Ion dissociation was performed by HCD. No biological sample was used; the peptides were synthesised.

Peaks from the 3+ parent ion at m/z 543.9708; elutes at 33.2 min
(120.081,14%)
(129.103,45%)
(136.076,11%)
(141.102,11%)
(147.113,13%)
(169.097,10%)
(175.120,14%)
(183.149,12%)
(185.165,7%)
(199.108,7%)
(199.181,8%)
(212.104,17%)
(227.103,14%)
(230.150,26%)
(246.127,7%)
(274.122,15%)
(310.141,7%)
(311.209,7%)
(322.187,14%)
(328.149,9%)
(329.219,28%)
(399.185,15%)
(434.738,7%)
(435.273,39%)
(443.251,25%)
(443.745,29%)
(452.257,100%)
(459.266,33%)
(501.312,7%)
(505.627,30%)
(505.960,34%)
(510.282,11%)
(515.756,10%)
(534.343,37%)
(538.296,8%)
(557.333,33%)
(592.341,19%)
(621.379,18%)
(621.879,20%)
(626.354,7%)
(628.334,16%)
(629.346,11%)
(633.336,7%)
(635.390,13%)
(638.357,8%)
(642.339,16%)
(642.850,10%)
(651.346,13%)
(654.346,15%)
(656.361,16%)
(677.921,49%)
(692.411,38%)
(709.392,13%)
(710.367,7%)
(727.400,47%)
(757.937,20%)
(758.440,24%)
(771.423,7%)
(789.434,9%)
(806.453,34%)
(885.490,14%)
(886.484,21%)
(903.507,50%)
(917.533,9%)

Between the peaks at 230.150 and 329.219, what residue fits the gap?
Spacing 99.069 -> valine (V), residue mass 99.068.

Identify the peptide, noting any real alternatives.
TKVPETAPNGTVLFR
Conf.: secure

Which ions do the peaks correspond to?
120.081 (immonium F) | 141.102 (AP-28 internal) | 169.097 (AP internal) | 175.120 (y(1)) | 199.108 (PE-28 internal) | 212.104 (PN internal) | 227.103 (PE internal) | 230.150 (b(2)) | 310.141 (PET-18 internal) | 311.209 (b(3)-18) | 322.187 (y(2)) | 328.149 (PET internal) | 329.219 (b(3)) | 399.185 (PETA internal) | 435.273 (y(3)) | 443.251 (y(8)-18^2) | 443.745 (y(8)-17^2) | 452.257 (y(8)^2) | 534.343 (y(4)) | 538.296 (y(10)^2) | 635.390 (y(5)) | 638.357 (b(6)-18) | 642.339 (y(12)-18^2) | 651.346 (y(12)^2) | 656.361 (b(6)) | 692.411 (y(6)) | 709.392 (b(7)-18) | 710.367 (b(7)-17) | 727.400 (b(7)) | 789.434 (y(7)-17) | 806.453 (y(7)) | 885.490 (y(8)-18) | 886.484 (y(8)-17) | 903.507 (y(8))

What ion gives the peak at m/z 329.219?
What appears at m/z 329.219 is b(3), namely the first 3 residues (TKV), charge 1+.

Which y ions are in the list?
y1, y2, y3, y4, y5, y6, y7, y8, y10 and y12.

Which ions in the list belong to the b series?
b2, b3, b6 and b7.